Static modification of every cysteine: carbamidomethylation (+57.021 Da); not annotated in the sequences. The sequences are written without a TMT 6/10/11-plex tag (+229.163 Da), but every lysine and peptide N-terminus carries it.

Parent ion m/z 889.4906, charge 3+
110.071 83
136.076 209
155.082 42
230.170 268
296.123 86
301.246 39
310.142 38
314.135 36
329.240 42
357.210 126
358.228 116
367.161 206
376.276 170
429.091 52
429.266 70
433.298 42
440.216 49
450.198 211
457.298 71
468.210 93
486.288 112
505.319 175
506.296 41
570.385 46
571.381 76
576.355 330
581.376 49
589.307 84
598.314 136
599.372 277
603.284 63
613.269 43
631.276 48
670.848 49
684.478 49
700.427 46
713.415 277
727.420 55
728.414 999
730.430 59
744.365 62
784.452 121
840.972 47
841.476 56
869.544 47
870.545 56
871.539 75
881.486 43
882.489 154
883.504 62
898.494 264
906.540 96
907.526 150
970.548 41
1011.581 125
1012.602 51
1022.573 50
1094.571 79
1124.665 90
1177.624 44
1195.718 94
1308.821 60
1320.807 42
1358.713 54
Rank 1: QAGIEPGPDTYLALLNAHAEK
Confidence in the match: 99%
Other possibilities: none
Elemental formula: C114[13C]8H194N28[15N]2O36
Bonds covered: 15 of 20
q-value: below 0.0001
Source protein: Leucine-rich PPR motif-containing protein, mitochondrial (Lrpprc, Q5SGE0)
Organism: Rattus norvegicus
Measured neutral mass: 2665.450 Da
Residues the ladder does not order: P6-G7, P8-D9, T10-A13
Explained peaks:
376.276  y1
505.319  y2
576.355  y3
713.415  y4
357.210  y4++
784.452  y5
898.494  y6
1011.581  y7
506.296  y7++
1124.665  y8
358.228  b1
429.266  b2
486.288  b3
599.372  b4
728.414  b5
882.489  b7
1094.571  b9
727.420  y11-H2O++
571.381  a4
155.082  PG internal
296.123  PDT-H2O internal
314.135  PDT internal
367.161  PGPD internal
468.210  PGPDT internal
631.276  PGPDTY internal
110.071  immonium H
136.076  immonium Y
230.170  intact tag

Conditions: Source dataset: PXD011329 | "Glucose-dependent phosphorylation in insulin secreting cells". Sample source (organism): Rattus norvegicus. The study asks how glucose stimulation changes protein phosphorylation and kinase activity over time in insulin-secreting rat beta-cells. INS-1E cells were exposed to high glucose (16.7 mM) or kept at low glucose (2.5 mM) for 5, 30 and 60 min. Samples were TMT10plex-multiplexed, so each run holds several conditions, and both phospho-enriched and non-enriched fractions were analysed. Sample details: strain: INS-1E; material: cell lysate; medium: Krebs-Ringer bicarbonate HEPES buffer; multiplexed conditions: high glucose 16.7 mM and low glucose 2.5 mM at 5, 30 and 60 min. For digestion, trypsin was used. The measurements were made on LTQ Orbitrap Elite.